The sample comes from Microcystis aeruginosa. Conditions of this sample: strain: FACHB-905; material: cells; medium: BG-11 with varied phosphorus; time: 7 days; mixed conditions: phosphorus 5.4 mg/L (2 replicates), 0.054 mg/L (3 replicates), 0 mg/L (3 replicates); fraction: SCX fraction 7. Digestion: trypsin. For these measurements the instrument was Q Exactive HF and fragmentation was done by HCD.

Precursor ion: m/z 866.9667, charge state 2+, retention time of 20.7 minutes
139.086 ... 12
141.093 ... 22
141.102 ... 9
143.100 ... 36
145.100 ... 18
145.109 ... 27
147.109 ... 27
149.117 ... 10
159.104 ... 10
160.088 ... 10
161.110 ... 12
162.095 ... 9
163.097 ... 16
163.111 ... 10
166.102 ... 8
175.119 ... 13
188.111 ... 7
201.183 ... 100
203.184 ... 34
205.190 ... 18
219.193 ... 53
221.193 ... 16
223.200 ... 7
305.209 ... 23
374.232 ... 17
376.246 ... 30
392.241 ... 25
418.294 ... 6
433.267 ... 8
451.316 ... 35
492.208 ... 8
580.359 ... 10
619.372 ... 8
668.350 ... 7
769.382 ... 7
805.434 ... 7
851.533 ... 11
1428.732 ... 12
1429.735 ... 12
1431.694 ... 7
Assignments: 451.32 is y1 | 580.36 is y2 | 392.24 is b1 | 619.37 is b3 | 805.43 is b5 | 305.21 is whole tag
Ranked matches:
  [iTRAQ8plex]-SLNEGFSGGEK[iTRAQ8plex] | 0.90
PTMs: an iTRAQ 8-plex tag on the N-terminus and an iTRAQ 8-plex tag on K11 | Monoisotopic mass: 1731.9253 Da | Bonds covered: 5 of 10 | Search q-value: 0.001 | Organism: Microcystis aeruginosa | Observed mass: 1731.919 Da | Order not fixed by the main ion series: L2-N3, E4-G5, F6-G9